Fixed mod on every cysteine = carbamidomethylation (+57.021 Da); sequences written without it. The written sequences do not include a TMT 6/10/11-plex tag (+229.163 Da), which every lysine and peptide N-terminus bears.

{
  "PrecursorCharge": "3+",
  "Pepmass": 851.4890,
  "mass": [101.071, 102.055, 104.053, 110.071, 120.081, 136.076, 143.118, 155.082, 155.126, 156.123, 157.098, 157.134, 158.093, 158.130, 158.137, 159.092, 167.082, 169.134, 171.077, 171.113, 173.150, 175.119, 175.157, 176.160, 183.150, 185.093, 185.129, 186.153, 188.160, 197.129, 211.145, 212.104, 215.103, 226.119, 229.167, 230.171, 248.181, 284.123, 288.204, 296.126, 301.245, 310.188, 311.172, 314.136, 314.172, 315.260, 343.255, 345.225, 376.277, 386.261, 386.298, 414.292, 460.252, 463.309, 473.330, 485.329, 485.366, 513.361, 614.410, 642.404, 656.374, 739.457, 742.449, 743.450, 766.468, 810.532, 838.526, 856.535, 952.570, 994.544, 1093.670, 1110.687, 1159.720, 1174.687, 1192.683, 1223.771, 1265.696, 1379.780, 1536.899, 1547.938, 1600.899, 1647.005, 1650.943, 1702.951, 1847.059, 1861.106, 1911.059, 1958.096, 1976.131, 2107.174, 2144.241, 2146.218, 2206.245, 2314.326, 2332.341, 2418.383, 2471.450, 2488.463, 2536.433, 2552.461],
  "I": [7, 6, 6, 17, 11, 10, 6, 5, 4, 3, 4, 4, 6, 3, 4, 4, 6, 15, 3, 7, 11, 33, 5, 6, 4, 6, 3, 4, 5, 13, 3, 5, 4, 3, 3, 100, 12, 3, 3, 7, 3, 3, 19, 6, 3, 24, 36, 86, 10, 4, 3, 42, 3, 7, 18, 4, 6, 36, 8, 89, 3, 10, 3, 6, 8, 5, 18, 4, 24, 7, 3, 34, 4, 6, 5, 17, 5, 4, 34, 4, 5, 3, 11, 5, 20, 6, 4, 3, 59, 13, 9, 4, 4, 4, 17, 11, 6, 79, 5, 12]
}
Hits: {"IAVEPVNPSELPKM[+15.9949]LDGLR": "99%"}
Molecular formula: C108[13C]8H196N26[15N]2O33S | Monoisotopic mass: 2551.4449 Da | Intensity explained: 59% | Backbone bonds with an ion: 13 of 18 | Source protein: 116 kDa U5 small nuclear ribonucleoprotein component (EFTUD2, Q15029) | Species: Homo sapiens
Assignments: imm. E 102.055 | imm. M 104.053 | y1-NH3 158.093 | y1 175.119 | cleaved tag 230.171 | y2 288.204 | PSE-H2O internal 296.126 | PVN internal 311.172 | PSE internal 314.136 | a1 315.260 | b1 343.255 | y3 345.225 | a2 386.298 | b2 414.292 | y4 460.252 | a3 485.366 | b3 513.361 | a4 614.410 | b4 642.404 | y6-CH4SO 656.374 | b5 739.457 | a6 810.532 | b6 838.526 | b7 952.570 | y8-CH4SO 1110.687 | y8 1174.687 | y9-CH4SO 1223.771 | b10 1265.696 | y12-CH4SO 1536.899 | y12 1600.899 | y13-CH4SO 1650.943 | y15-CH4SO 1847.059 | y15 1911.059 | b16-CH4SO 2144.241 | y18-CH4SO 2146.218 | precursor 2552.461

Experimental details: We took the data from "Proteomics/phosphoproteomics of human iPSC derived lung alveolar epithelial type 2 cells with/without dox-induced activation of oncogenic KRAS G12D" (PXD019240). Sample organism: Homo sapiens. Sample details: strain: iPSC line with NKX2-1 GFP and SFTPC tdTomato reporters; material: iPSC-derived alveolar epithelial type 2 cells; genotype: doxycycline-inducible KRAS G12D in AAVS1; extract: whole proteome; tmt mix: doxycycline vs vehicle. The peptides come from proteins digested with trypsin. The experiment used Q Exactive HF-X as its mass spectrometer. Peaks come from MaxQuant's processed lists, in which most multiply charged fragments are given as 1+.